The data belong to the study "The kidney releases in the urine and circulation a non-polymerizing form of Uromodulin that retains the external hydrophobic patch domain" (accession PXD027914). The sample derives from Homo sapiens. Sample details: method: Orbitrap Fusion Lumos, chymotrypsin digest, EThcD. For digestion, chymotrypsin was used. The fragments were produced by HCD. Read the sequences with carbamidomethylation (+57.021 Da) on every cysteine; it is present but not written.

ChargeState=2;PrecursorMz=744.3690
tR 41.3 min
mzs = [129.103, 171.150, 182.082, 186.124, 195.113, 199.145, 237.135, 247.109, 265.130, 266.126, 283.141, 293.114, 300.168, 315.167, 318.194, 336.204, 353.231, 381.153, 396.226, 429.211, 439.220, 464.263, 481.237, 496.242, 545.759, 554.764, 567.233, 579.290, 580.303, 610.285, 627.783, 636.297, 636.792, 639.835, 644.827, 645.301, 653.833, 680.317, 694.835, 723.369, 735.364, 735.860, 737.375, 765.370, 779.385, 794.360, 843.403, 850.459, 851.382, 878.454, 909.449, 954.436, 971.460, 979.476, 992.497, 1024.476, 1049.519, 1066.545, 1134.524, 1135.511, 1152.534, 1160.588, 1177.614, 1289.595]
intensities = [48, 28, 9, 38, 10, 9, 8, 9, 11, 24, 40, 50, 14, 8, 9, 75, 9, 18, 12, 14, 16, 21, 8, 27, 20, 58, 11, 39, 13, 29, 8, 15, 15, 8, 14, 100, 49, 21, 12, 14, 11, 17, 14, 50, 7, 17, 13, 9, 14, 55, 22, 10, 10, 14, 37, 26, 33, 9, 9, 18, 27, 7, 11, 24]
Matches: {"VVHQDWLNGKEY": "confident"}
Modifications: none
Chemical formula: C68H98N18O20
Error: +2.0 ppm
Share of listed intensity explained: 75%
Backbone bonds with an ion: 11 of 11
Species: Homo sapiens
Precursor neutral mass: 1486.723 Da
Cleavage: one end was not made by the enzyme
Ions assigned: 171.150 a2; 182.082 y1; 186.124 int(GK); 199.145 b2; 237.135 int(VH); 266.126 int(HQ); 293.114 y2-H2O; 300.168 int(NGK); 315.167 int(GKE); 318.194 b3-H2O; 336.204 b3; 381.153 int(HQD); 429.211 int(NGKE); 439.220 y3; 464.263 b4; 496.242 y4; 567.233 int(HQDW); 579.290 b5; 580.303 b10-H2O++; 610.285 y5; 636.297 y10-H2O++; 636.792 y10-NH3++; 644.827 b11-H2O++; 645.301 y10++; 653.833 b11++; 694.835 y11++; 723.369 y6; 735.364 p-H2O++; 735.860 p-NH3++; 737.375 a6; 765.370 b6; 850.459 a7; 878.454 b7; 909.449 y7; 992.497 b8; 1024.476 y8; 1049.519 b9; 1134.524 y9-H2O; 1135.511 y9-NH3; 1152.534 y9; 1160.588 b10-NH3; 1177.614 b10; 1289.595 y10